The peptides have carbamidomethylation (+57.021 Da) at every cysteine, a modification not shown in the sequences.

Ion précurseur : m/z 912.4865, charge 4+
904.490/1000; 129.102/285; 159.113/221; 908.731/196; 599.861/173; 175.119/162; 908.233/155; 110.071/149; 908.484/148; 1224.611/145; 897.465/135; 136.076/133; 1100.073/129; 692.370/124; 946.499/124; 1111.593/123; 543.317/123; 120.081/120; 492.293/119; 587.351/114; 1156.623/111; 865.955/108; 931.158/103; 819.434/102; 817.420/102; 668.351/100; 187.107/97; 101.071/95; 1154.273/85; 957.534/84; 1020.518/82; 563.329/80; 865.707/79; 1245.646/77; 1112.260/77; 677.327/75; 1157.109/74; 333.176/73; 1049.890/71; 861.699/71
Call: SVQGQLKDTQLHLDDALRGQEDLKEQLAIVER with an M+1 precursor
Match probability: 0.60
Precursor neutral mass: 3645.917 Da (M+1 peak)
Peak labels:
159.113  a2
599.861  y10^2
175.119  y1
110.071  imm(H)
1224.611  b22^2
543.317  y9^2
492.293  internal QLHL
587.351  y5
865.955  y30^4 13C
668.351  b12^2
187.107  b2
101.071  imm(Q)
957.534  y8
1020.518  b27^3
865.707  y30^4

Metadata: The sample originates from Homo sapiens. enzyme=trypsin. Fragmentation was done with HCD.